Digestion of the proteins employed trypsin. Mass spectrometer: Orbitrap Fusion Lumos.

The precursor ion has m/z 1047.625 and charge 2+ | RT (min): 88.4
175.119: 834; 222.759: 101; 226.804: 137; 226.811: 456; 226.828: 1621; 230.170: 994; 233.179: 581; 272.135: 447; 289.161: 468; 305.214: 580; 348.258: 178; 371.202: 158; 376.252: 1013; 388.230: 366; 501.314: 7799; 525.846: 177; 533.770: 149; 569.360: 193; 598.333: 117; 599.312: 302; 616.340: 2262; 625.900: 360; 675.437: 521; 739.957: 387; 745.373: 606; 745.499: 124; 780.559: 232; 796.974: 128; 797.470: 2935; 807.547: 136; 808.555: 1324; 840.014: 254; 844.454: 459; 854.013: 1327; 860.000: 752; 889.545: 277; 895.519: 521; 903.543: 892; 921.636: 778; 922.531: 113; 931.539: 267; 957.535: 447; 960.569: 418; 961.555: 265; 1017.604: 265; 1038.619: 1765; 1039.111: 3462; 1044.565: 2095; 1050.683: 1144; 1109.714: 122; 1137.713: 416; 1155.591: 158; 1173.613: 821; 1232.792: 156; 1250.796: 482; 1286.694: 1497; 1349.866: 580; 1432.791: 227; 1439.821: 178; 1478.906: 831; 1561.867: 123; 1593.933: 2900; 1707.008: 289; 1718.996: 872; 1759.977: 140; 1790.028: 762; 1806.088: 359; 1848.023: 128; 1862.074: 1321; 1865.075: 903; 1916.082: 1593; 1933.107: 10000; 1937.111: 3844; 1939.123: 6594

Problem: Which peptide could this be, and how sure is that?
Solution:
* (tmtpro)-AK(tmtpro)LESLVEDLVNR [0.99]

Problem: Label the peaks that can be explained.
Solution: {"y1": 175.119, "y2-NH3": 272.135, "y2": 289.161, "whole tag": 305.214, "a1": 348.258, "y3-NH3": 371.202, "b1": 376.252, "y3": 388.230, "y4": 501.314, "y5-H2O": 598.333, "y5-NH3": 599.312, "y5": 616.340, "b6++": 625.900, "b7++": 675.437, "b8++": 739.957, "a2": 780.559, "b9++": 797.470, "b2": 808.555, "y7": 844.454, "b10++": 854.013, "y12++": 860.000, "b11++": 903.543, "b3": 921.636, "y8": 957.535, "b12++": 960.569, "p-H2O++": 1038.619, "p-NH3++": 1039.111, "y9": 1044.565, "b4": 1050.683, "a5": 1109.714, "b5": 1137.713, "y10-H2O": 1155.591, "y10": 1173.613, "b6-H2O": 1232.792, "b6": 1250.796, "y11": 1286.694, "b7": 1349.866, "b8": 1478.906, "b9": 1593.933, "b10": 1707.008, "y12": 1718.996, "b11": 1806.088}

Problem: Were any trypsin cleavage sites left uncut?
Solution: The number of missed sites is 1: after K2.

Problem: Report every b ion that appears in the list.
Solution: b1, b2, b3, b4, b5, b6, b7, b8, b9, b10, b11 and b12.

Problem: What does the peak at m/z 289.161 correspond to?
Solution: At m/z 289.161: y2, corresponding to the last 2 residues (NR), charge 1+.